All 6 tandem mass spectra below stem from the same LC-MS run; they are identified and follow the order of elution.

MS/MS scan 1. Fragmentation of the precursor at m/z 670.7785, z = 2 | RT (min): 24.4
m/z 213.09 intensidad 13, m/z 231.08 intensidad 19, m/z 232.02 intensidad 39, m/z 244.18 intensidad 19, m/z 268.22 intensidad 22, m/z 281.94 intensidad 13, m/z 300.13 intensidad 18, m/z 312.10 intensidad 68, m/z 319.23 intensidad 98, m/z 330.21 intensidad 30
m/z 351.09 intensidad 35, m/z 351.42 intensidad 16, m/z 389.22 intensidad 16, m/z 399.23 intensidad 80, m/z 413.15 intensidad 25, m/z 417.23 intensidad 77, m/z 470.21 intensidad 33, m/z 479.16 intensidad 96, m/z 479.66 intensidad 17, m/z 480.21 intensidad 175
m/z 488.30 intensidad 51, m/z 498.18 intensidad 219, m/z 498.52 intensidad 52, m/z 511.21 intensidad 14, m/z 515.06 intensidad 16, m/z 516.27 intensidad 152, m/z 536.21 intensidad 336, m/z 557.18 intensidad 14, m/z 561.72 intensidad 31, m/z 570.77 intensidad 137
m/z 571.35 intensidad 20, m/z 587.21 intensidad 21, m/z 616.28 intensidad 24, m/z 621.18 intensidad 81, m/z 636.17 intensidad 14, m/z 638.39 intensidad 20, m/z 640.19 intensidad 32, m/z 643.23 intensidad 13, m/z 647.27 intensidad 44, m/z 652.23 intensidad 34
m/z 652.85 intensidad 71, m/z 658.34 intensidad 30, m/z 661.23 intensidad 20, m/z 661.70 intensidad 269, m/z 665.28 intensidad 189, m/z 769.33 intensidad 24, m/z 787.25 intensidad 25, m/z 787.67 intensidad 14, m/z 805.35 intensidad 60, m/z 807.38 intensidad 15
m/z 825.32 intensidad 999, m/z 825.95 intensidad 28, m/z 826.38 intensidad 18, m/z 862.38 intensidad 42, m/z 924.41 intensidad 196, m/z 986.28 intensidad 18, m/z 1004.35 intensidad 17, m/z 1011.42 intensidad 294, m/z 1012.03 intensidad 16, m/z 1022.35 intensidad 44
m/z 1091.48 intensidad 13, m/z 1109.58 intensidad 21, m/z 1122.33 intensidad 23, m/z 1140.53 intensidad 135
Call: VTESVC[+57.0215]EGC[+57.0215]SGR
Match probability: 0.99
Close rivals: none in contention
Bonds covered: 10 of 11; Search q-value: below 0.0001
Ions assigned:
232.02 → y2
312.10 → b3-H2O
319.23 → y3
330.21 → b3
399.23 → b4-H2O
413.15 → y7 2+
417.23 → b4
479.16 → y4
488.30 → a5
498.18 → b5-H2O
516.27 → b5
536.21 → y5
561.72 → y10-H2O 2+
570.77 → y10 2+
621.18 → y11 2+
647.27 → y6-H2O
658.34 → b6-H2O
661.70 → parent-H2O 2+
665.28 → y6
787.25 → b7-H2O
805.35 → b7
825.32 → y7
862.38 → b8
924.41 → y8
1011.42 → y9
1022.35 → b9
1109.58 → b10
1140.53 → y10

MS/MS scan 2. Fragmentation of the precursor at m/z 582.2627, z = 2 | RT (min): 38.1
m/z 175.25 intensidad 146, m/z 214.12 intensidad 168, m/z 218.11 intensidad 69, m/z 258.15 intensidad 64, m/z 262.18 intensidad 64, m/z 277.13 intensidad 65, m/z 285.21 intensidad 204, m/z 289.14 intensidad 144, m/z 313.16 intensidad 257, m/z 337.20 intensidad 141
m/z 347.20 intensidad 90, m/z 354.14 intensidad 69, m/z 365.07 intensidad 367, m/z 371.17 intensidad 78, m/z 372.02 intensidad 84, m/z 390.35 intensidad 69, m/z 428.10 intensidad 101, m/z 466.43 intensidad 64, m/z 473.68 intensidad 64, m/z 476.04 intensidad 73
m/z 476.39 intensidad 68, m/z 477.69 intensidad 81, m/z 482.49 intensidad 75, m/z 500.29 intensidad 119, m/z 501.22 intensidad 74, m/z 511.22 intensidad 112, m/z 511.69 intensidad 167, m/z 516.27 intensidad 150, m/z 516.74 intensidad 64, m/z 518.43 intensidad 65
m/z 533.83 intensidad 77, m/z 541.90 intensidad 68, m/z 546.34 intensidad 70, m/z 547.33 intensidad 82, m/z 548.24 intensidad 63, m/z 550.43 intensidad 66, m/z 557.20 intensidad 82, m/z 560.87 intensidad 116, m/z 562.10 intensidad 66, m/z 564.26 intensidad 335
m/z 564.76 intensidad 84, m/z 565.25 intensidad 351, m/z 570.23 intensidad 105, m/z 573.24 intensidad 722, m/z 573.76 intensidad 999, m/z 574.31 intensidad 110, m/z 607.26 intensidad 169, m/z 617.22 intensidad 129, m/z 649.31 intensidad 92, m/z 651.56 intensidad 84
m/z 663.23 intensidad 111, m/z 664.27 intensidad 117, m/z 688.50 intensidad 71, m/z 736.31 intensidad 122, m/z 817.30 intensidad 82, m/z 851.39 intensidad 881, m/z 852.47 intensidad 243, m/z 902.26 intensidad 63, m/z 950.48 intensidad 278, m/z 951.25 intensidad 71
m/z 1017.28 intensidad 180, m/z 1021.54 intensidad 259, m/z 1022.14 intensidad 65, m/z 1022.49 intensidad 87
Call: AAAVDEMEAEK
Match probability: 0.99
Close rivals: none in contention
Bonds covered: 7 of 10; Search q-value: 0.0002
Ions assigned:
214.12 → b3
258.15 → y2-H2O
285.21 → a4
313.16 → b4
347.20 → y3
428.10 → b5
511.22 → y9 2+
557.20 → b6
573.24 → parent-H2O 2+
607.26 → y5
736.31 → y6
817.30 → b8
851.39 → y7
852.47 → y7 iso1
950.48 → y8
1017.28 → b10
1021.54 → y9

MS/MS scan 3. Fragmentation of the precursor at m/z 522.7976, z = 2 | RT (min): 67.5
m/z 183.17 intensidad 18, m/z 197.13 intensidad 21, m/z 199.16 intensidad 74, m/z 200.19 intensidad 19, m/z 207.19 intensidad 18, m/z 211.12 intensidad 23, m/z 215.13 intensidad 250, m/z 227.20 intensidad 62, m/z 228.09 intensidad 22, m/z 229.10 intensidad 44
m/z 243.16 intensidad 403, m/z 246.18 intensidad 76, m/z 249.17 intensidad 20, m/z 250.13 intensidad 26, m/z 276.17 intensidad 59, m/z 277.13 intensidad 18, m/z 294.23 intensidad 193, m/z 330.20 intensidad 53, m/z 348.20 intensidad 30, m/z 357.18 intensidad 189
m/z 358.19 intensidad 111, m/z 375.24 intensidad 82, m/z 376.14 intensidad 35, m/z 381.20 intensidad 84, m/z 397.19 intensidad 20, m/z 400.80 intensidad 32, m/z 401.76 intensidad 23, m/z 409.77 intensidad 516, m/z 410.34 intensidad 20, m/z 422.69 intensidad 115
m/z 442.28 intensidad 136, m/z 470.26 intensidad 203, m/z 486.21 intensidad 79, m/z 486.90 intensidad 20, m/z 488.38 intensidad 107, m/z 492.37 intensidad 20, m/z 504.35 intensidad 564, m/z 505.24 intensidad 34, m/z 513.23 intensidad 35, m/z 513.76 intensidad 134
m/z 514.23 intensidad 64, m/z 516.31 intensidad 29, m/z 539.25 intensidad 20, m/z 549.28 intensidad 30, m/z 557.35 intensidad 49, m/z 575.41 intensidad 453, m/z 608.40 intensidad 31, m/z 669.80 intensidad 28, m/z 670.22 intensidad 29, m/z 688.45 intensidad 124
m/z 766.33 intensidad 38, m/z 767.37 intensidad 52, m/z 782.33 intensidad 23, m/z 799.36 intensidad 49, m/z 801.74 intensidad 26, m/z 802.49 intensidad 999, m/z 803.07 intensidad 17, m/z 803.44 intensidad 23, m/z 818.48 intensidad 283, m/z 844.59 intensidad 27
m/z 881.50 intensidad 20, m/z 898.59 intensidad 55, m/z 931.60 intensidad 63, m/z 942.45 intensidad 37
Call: LENISLEVK
Match probability: 0.99
Close rivals: none in contention
Bonds covered: 8 of 8; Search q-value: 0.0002
Ions assigned:
215.13 → a2
229.10 → y2-NH3
243.16 → b2
246.18 → y2
357.18 → b3
375.24 → y3
442.28 → a4
470.26 → b4
488.38 → y4
513.76 → parent-H2O 2+
539.25 → b5-H2O
575.41 → y5
688.45 → y6
782.33 → b7-NH3
799.36 → b7
802.49 → y7
881.50 → b8-NH3
898.59 → b8
931.60 → y8

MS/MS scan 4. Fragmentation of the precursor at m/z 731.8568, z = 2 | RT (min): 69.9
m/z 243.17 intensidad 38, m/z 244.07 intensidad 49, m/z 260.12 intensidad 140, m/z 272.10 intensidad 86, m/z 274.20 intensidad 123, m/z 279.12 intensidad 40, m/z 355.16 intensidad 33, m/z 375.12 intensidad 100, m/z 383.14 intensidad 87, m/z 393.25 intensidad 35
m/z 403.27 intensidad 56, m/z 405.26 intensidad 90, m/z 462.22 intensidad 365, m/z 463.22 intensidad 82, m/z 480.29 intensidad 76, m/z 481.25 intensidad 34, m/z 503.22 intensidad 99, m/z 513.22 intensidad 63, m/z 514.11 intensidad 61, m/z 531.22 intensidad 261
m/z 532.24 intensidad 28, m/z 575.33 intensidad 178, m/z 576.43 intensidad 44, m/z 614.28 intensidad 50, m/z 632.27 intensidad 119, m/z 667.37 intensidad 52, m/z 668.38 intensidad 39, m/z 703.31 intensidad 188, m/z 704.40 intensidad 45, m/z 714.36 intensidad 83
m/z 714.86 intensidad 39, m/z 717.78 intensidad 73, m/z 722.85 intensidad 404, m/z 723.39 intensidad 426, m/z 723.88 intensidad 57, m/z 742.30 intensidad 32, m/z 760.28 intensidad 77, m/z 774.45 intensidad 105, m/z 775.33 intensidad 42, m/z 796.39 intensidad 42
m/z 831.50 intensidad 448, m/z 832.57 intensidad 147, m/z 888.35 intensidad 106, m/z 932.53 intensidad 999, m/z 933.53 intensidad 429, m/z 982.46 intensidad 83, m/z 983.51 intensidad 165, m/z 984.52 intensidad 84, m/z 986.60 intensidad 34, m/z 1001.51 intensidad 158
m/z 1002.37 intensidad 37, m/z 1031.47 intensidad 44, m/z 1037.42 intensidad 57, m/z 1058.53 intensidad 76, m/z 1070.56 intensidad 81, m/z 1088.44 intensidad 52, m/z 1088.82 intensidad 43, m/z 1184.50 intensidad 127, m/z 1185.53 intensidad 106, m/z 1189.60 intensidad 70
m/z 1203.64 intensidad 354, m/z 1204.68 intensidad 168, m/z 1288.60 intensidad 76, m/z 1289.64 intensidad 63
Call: MQDGVTGAQLGMVR
Match probability: 0.99
Close rivals: none in contention
Bonds covered: 12 of 13; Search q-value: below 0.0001
Ions assigned:
243.17 → b2-NH3
260.12 → b2
274.20 → y2
375.12 → b3
405.26 → y3
462.22 → y4
463.22 → y4 iso1
503.22 → a5
513.22 → b5-H2O
531.22 → b5
532.24 → b5 iso1
575.33 → y5
576.43 → y5 iso1
614.28 → b6-H2O
632.27 → b6
703.31 → y6
704.40 → y6 iso1
722.85 → parent-H2O 2+
742.30 → b8-H2O
760.28 → b8
774.45 → y7
775.33 → y7 iso1
831.50 → y8
832.57 → y8 iso1
888.35 → b9
932.53 → y9
933.53 → y9 iso1
983.51 → b10-H2O
984.52 → b10-H2O iso1
1001.51 → b10
1002.37 → b10 iso1
1031.47 → y10
1058.53 → b11
1070.56 → y11-H2O
1189.60 → b12
1203.64 → y12
1204.68 → y12 iso1
1288.60 → b13
1289.64 → b13 iso1

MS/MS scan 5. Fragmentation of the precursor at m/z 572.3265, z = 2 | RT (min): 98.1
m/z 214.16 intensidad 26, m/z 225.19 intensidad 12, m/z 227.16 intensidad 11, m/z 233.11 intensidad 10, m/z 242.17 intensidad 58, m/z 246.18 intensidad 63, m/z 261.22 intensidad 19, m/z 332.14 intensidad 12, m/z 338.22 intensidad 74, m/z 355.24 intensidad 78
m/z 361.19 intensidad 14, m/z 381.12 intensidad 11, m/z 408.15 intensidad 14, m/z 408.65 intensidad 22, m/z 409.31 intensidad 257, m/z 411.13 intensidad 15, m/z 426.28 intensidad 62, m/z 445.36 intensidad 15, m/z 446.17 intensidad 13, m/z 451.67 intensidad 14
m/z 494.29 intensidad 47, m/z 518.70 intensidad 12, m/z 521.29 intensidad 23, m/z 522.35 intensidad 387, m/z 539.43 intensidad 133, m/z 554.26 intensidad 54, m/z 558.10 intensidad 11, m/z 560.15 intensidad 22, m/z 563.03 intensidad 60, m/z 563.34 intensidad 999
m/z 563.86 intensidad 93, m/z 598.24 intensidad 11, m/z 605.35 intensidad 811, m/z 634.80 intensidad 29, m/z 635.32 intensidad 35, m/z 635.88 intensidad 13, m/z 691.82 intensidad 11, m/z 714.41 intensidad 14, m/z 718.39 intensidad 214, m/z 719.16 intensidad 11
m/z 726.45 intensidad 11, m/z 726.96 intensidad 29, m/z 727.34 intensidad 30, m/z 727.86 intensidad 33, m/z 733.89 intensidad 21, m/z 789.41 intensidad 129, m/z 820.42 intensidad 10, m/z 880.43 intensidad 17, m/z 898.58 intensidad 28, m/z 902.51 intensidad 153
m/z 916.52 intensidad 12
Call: QLLALPFDAR
Match probability: 0.99
Close rivals: none in contention
Bonds covered: 5 of 9; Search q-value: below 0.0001
Ions assigned:
214.16 → a2
242.17 → b2
246.18 → y2
338.22 → b3-NH3
355.24 → b3
409.31 → b4-NH3
426.28 → b4
521.29 → b5-H2O
522.35 → b5-NH3
539.43 → b5
563.34 → parent-H2O 2+
605.35 → y5
718.39 → y6
789.41 → y7
898.58 → b8
902.51 → y8

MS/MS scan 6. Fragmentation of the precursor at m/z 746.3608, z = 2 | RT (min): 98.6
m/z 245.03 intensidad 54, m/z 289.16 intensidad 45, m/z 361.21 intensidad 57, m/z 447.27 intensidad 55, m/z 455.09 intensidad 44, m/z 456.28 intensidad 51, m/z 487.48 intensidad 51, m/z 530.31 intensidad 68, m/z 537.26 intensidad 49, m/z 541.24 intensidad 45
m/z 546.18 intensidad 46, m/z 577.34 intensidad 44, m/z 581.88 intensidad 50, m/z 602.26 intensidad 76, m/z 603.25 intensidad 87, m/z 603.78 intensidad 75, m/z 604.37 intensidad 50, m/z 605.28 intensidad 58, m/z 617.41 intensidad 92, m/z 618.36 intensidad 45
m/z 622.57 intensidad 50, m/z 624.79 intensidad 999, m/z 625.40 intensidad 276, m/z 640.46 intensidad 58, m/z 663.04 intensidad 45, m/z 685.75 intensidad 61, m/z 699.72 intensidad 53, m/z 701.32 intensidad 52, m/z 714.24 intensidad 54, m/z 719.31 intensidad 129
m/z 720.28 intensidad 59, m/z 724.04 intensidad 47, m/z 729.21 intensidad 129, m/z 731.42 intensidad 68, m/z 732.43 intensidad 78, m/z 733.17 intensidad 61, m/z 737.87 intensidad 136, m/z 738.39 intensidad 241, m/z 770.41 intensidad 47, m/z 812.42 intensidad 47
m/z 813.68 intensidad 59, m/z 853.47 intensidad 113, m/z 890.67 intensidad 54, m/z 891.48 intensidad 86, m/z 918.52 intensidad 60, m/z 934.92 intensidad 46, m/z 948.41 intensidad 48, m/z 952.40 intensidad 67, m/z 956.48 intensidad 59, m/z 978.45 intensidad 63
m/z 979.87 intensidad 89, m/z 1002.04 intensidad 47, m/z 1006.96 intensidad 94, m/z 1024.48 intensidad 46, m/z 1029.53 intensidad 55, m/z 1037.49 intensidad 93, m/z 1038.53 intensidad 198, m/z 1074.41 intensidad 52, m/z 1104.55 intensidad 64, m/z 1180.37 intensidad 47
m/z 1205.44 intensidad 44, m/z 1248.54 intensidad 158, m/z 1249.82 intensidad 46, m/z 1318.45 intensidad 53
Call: DEPIFEDTVGELK
Match probability: 0.90
Close rivals: none in contention
Bonds covered: 4 of 12; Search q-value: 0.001
Ions assigned:
245.03 → b2
455.09 → b4
602.26 → b5
624.79 → y11 2+
731.42 → b6
1037.49 → y9

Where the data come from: Taxonomy: Prymnesium parvum. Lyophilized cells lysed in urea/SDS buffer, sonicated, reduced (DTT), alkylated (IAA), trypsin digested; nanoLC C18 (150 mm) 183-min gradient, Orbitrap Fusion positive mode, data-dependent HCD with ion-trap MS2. Conditions of this sample: strain: 12B1; material: lyophilized cell pellet; extract: tryptic peptides (urea/SDS lysate). Enzyme used for proteolysis: trypsin. Instrument used: Orbitrap Fusion. Fragmentation used: CID. Expect fragment mass errors of up to 0.5 m/z.